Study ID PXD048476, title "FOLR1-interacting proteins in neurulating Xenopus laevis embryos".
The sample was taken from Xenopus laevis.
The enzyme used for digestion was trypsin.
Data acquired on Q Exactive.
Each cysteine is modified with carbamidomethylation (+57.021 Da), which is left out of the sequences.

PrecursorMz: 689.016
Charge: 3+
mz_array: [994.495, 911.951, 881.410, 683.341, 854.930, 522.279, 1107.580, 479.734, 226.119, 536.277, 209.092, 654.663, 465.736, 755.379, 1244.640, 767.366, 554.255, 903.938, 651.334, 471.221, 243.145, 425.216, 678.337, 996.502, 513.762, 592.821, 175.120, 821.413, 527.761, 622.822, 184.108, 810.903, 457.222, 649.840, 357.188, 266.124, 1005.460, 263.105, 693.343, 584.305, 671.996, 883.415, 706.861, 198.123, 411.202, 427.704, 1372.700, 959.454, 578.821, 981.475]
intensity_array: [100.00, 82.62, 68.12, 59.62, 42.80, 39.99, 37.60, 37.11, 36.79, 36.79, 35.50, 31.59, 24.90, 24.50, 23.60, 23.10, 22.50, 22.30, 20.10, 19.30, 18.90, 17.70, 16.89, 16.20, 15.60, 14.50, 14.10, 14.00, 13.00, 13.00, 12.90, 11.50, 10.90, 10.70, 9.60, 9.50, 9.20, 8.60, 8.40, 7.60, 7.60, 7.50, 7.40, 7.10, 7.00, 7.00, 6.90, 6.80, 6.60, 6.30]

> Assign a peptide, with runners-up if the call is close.
* NKNAQHQHILNNVESYR | very strong

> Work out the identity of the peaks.
175.120: y1
226.119: b2-NH3
243.145: b2
266.124: internal QH
357.188: b3
411.202: b7++
425.216: y3
471.221: b8-NH3++
479.734: b8++
527.761: b9-NH3++
536.277: b9++
554.255: y4
584.305: b10-NH3++
592.821: b10++
622.822: y10++
649.840: b11++
678.337: y11-NH3++
683.341: precursor-NH3+++
693.343: b6
706.861: b12++
755.379: y12++
767.366: y6
810.903: y13-NH3++
854.930: y14++
881.410: y7
911.951: y15++
994.495: y8
1107.580: y9
1244.640: y10
1372.700: y11